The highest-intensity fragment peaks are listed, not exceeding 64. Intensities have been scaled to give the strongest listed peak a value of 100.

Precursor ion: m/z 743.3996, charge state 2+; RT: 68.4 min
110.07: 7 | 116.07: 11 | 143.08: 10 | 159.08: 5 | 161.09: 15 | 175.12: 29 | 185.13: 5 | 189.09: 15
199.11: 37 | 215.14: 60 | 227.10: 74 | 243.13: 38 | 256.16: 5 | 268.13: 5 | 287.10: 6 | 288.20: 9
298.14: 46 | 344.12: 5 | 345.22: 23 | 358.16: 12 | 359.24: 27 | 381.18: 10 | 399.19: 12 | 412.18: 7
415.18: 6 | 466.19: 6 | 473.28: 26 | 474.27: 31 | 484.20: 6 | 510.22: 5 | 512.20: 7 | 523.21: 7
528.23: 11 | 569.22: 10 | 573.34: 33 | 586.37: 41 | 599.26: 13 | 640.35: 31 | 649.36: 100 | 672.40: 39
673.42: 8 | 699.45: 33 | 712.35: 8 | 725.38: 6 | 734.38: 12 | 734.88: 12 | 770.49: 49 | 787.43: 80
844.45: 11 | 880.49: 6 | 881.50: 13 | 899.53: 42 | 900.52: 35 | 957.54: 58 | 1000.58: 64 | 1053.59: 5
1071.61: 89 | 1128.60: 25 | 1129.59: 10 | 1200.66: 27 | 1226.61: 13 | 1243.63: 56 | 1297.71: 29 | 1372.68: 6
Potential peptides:
#1 STPEATEAILQGLR (99%)
Mods: none
Elemental formula: C63H108N18O23
Monoisotopic mass: 1484.7835 Da
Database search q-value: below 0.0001
Organism: Paracoccus denitrificans
Measured neutral mass: 1484.785 Da
Order not fixed by the main ion series: S1-T2
Identified fragments: 161.09 -> a2 | 175.12 -> y1 | 185.13 -> int AI | 189.09 -> b2 | 199.11 -> int TP | 227.10 -> int PE | 268.13 -> b3-18 | 288.20 -> y2 | 298.14 -> int PEA | 345.22 -> y3 | 399.19 -> int TPEA | 415.18 -> b4 | 473.28 -> y4 | 528.23 -> int PEATE | 586.37 -> y5 | 599.26 -> int PEATEA | 640.35 -> y12-18^2+ | 649.36 -> y12^2+ | 699.45 -> y6 | 734.88 -> precursor-17^2+ | 770.49 -> y7 | 899.53 -> y8 | 1000.58 -> y9 | 1071.61 -> y10 | 1200.66 -> y11 | 1297.71 -> y12
Probable second peptide in the scan: LEDGNGLDVVDALR [z=2] - 243.13 -> b2 | 358.16 -> b3 | 359.24 -> y3 | 474.27 -> y4 | 573.34 -> y5 | 672.40 -> y6 | 787.43 -> y7 | 900.52 -> y8 | 957.54 -> y9 | 1128.60 -> y11 | 1243.63 -> y12 | 1372.68 -> y13

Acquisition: The material is from Paracoccus denitrificans SD1. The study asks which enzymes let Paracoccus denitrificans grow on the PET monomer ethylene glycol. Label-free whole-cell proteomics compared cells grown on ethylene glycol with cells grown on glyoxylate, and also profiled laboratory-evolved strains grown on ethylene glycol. Experimental condition: material: cells. Proteins were subjected to digestion with trypsin. Mass spectrometer Orbitrap Exploris 480, fragmentation HCD.